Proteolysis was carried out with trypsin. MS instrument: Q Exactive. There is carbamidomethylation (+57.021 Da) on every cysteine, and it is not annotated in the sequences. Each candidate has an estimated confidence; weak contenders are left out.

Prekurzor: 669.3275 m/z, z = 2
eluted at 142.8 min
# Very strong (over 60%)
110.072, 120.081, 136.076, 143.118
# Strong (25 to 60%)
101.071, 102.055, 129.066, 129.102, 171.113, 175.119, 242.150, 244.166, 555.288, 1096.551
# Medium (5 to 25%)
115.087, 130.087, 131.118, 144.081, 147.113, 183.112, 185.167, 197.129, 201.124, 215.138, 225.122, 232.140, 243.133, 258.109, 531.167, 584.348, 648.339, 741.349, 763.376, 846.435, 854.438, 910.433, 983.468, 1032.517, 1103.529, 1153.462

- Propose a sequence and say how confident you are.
  AVAGEFDGVM(ox)LGR
Confidence: 99%

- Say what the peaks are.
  {"175.119": "y1", "232.140": "y2", "763.376": "y7", "171.113": "b2", "242.150": "b3", "584.348": "y6-CH4SO", "1032.517": "y10-CH4SO", "143.118": "a2", "258.109": "internal-AGE", "102.055": "E immonium", "120.081": "F immonium"}

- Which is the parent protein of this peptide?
  tRNA-dihydrouridine(20/20a) synthase (dusA, A0ABR4RCK3), residues 217 to 229.

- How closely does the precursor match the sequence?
  Referenced to the computed m/z of 669.3295, the error is -3.1 ppm.

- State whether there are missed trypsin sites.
  It has none.